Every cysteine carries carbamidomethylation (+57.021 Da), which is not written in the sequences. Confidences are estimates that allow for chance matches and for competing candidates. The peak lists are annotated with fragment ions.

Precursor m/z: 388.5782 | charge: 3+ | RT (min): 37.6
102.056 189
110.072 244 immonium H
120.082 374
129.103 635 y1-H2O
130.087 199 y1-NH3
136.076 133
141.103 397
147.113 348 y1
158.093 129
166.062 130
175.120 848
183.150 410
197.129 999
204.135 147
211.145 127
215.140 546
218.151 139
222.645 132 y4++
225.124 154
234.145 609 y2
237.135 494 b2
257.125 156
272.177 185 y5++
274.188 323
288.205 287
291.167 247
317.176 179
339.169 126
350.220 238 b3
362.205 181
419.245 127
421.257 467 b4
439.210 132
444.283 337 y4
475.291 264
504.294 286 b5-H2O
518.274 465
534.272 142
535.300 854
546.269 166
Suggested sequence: VHIATVVPISK (99%)
Mods: none; Calculated mass: 1162.7074 Da; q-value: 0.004; Termini: one end was not made by the enzyme; Stretches of unproven order: V1-H2, T5-V6, P8-I9

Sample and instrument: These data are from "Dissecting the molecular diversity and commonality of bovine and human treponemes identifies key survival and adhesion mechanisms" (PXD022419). Sample conditions: organism: Treponema sp. T19; material: cell pellet. Proteins were proteolysed with trypsin. Data acquired on Q Exactive.